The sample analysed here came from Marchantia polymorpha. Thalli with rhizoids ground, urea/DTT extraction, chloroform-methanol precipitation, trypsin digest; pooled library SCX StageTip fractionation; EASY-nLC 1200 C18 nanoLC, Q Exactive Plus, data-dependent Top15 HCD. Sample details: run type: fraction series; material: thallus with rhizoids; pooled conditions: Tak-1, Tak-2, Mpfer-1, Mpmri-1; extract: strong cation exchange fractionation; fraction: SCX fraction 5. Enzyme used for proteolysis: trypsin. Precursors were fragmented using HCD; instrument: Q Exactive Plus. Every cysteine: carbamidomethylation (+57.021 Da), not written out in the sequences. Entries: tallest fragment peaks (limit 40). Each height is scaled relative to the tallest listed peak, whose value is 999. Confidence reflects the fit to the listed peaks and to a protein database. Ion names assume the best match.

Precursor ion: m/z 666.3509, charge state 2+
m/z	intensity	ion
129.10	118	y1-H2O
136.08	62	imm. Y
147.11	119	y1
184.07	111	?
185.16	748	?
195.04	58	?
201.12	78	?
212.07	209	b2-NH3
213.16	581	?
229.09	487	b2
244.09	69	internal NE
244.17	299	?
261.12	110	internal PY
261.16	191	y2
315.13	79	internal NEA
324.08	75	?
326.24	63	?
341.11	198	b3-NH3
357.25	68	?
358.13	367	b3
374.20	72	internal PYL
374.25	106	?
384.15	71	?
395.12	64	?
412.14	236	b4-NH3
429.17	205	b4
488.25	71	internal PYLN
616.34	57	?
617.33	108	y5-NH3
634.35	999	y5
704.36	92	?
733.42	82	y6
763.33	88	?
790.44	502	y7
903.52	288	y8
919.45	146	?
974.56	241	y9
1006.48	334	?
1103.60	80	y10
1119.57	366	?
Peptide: NNEALGVPYLNK [99%]
Chemical formula: C59H94N16O19
Mass error: -0.7 ppm
Cleavages seen: 8 of 11
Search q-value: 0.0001
Source protein: Xyloglucan endotransglucosylase/hydrolase (AXG93_2964s1030, A0A176VM37)
Residues: 193-204
Protein's organism: Marchantia polymorpha
Measured neutral mass: 1330.687 Da
Probable second peptide in the scan: VILSSQTMDIPK, 2+, precursor 666.37. Ions: b2 = 213.16; y2 = 244.17; b3 = 326.24; y3 = 357.25; y6 = 704.36; y8 = 919.45; y9 = 1006.48; y10 = 1119.57